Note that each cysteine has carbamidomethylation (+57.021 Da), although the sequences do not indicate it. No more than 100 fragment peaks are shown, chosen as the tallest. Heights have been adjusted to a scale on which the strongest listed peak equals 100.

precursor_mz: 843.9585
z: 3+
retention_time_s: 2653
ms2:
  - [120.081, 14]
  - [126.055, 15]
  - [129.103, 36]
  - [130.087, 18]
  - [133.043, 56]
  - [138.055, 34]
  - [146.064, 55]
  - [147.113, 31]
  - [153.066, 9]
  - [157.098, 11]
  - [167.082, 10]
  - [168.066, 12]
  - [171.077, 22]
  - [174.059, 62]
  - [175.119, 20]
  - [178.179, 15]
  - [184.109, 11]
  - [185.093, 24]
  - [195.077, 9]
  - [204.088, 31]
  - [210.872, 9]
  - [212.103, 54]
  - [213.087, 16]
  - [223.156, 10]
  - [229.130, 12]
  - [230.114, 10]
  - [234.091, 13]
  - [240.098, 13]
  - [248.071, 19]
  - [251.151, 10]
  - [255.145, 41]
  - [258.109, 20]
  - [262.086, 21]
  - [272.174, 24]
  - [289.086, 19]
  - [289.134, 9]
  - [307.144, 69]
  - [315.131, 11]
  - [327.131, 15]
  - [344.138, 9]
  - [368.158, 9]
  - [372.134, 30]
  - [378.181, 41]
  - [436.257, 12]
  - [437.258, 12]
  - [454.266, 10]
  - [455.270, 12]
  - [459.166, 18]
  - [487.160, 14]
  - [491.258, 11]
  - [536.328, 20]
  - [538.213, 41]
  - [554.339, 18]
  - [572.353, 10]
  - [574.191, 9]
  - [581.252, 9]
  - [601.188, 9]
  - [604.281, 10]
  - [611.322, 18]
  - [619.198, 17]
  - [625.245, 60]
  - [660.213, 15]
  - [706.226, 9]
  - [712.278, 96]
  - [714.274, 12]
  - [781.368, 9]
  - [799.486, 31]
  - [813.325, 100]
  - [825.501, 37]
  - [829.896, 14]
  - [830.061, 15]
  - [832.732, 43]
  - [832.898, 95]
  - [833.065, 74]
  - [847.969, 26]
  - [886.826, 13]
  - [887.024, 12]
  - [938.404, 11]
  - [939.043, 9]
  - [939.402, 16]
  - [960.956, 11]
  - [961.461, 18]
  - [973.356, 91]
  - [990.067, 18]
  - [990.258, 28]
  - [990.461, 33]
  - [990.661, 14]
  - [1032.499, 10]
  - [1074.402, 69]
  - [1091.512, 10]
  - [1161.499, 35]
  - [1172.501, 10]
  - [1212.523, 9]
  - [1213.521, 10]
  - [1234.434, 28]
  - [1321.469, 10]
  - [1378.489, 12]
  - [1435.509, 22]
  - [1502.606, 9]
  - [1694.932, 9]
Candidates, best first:
1) [+42.0106]-MDPNCSCSTGGSCTCTSSCACK - 99%
Modified residues: acetylation on the N-terminus
Molecular formula: C90H148N30O41S7
Error: +2.9 ppm
Matched intensity: 44%
Protein match: Metallothionein-1 (Mt1, P02802)
Organism: Mus musculus
Observed mass: 2528.854 Da
Fragment matches: 813.325 [y7], 712.278 [y6], 973.356 [y8], 1074.402 [y9], 307.144 [y2], 174.059 [b1], 625.245 [y5], 133.043 [immonium C(cam)], 146.064 [a1], 538.213 [y4], 378.181 [y3], 129.103 [y1-H2O], 147.113 [y1], 372.134 [int PNC], 1234.434 [y10], 1435.509 [y13], 289.086 [b2], 459.166 [int PNCS], 130.087 [y1-NH3], 619.198 [int PNCSC], 327.131 [int DPN], 660.213 [b5], 487.160 [int DPNC], 1378.489 [y12], 1321.469 [y11], 289.134 [y2-H2O], 706.226 [int PNCSCS]

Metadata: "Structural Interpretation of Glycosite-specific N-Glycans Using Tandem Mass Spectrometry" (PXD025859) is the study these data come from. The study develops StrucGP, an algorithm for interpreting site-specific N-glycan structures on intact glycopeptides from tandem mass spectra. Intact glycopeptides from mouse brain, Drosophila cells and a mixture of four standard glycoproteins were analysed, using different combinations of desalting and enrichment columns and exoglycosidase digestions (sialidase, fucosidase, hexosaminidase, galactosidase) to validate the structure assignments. Conditions of this sample: organism: Mus musculus; material: brain; treatment: hexosaminidase. Peptides were produced with trypsin as the protease. The measurements used Orbitrap Fusion Lumos as the mass spectrometer and HCD for fragmentation.